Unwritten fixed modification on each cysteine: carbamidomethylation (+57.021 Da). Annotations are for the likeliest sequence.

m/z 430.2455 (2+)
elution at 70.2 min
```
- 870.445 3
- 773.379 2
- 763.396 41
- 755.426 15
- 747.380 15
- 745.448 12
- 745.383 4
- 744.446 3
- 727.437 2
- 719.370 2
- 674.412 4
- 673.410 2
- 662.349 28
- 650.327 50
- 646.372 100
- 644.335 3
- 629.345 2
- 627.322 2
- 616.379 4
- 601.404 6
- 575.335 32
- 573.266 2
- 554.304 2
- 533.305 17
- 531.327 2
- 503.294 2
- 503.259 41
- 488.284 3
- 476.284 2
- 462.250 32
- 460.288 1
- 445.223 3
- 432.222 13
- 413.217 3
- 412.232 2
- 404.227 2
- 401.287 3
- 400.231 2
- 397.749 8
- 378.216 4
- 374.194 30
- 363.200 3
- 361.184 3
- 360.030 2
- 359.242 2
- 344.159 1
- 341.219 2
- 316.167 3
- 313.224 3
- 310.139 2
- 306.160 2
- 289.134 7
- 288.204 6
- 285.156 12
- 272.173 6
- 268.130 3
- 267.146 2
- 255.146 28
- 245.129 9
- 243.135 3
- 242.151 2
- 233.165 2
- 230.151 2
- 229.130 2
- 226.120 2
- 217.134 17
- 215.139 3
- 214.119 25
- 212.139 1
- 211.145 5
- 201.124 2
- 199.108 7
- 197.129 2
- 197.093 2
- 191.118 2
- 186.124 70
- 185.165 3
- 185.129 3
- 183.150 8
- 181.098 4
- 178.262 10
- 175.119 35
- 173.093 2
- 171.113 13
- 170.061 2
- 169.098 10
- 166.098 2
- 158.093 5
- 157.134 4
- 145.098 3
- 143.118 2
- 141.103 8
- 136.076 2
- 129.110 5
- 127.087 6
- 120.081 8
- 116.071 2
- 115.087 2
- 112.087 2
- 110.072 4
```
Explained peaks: 646.372 y6, 186.124 a2, 175.119 y1, 462.250 y4, 575.335 y5, 214.119 b2, 745.448 y7, 285.156 b3, 289.134 y2-NH3, 158.093 y1-NH3, 268.130 b3-NH3, 445.223 y4-NH3, 341.219 VAIG internal, 242.151 AIG internal, 629.345 y6-NH3, 112.087 R-NH3 immonium, 306.160 y2, 267.146 b3-H2O, 197.093 b2-NH3
Putative peptide: NVAIGVMR
Certainty: 99%
Competing matches: none
Calculated monoisotopic mass: 858.4746 Da
Matched intensity: 39%
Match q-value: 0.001
Protein match: Cysteine desulfurase (nifSch, Q2K802)
Protein positions: 243-250
Protein's organism: Rhizobium etli

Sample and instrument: Taxon: Rhizobium etli CFN 42. Sample details: strain: CFN42; material: free-living cells; setting: free-living culture; time: 6 h growth; medium: minimal medium with ammonium chloride and succinate. Proteolysis was carried out with trypsin. Tandem mass spectra were obtained on LTQ by means of HCD fragmentation.